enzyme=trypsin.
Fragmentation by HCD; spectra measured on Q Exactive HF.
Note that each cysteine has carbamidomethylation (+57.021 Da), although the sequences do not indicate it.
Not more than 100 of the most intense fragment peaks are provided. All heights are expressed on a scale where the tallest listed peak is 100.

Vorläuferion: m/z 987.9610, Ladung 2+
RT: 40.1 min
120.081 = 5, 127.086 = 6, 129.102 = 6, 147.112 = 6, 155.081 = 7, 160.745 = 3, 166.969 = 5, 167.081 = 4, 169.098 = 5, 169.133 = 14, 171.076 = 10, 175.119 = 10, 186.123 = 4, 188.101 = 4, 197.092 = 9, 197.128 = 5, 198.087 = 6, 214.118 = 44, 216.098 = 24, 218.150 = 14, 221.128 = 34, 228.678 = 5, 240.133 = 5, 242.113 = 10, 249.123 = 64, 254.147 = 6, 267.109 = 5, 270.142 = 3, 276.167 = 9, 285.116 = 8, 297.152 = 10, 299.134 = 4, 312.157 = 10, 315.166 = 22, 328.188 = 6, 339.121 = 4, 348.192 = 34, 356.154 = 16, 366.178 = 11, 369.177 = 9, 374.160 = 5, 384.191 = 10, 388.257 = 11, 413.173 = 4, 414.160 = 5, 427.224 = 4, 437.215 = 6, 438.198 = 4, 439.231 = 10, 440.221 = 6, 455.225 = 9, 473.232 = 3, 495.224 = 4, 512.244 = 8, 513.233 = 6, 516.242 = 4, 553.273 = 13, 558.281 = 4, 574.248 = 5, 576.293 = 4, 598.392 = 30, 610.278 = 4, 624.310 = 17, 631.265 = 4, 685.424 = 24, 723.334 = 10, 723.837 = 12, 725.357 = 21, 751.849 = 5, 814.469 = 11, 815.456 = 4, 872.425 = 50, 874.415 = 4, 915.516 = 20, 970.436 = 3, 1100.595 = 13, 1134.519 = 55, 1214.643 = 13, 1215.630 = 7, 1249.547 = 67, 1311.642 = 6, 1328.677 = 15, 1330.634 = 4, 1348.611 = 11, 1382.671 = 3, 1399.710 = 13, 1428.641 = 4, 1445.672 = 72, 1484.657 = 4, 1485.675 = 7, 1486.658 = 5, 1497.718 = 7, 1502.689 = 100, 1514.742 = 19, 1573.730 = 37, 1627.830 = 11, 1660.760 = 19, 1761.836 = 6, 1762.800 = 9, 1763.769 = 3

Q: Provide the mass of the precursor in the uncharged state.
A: 1973.907 Da, which is the difference m/z − 1.00728 multiplied by 2.

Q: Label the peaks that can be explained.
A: y1 (175.119); y2 (276.167); y3 (439.231); y4 (553.273); y5 (624.310); y6 (725.357); y7 (872.425); y9 (1134.519); y10 (1249.547); y11 (1348.611); y12 (1445.672); y12 2+ (723.334); y13 (1502.689); y13 2+ (751.849); y14 (1573.730); y15 (1660.760); b2 (214.118); b3 (315.166); b5 (473.232); y12-NH3 (1428.641); y13-NH3 (1485.675); b2-NH3 (197.092); b3-H2O (297.152); b4-H2O (384.191); b5-H2O (455.225); b6-H2O (512.244); b6-NH3 (513.233); b7-NH3 (610.278); a2 (186.123); internal GP-CO (127.086); internal GP (155.081); internal PV-CO (169.133); internal NT-CO (188.101); internal PV (197.128); internal NT-H2O (198.087); internal NT (216.098); internal FT-CO (221.128); internal FT (249.123); internal PVD (312.157); internal GPVD (369.177); internal PVDFD (574.248); imm F (120.081); y12 2+ isotope (723.837)

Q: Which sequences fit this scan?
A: VNTSAGPVDFDFTANYTR
Assignment confidence: 0.99

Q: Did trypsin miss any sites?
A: None were missed.

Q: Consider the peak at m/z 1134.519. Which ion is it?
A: m/z 1134.519: y9, the last 9 residues (FDFTANYTR), charge 1+.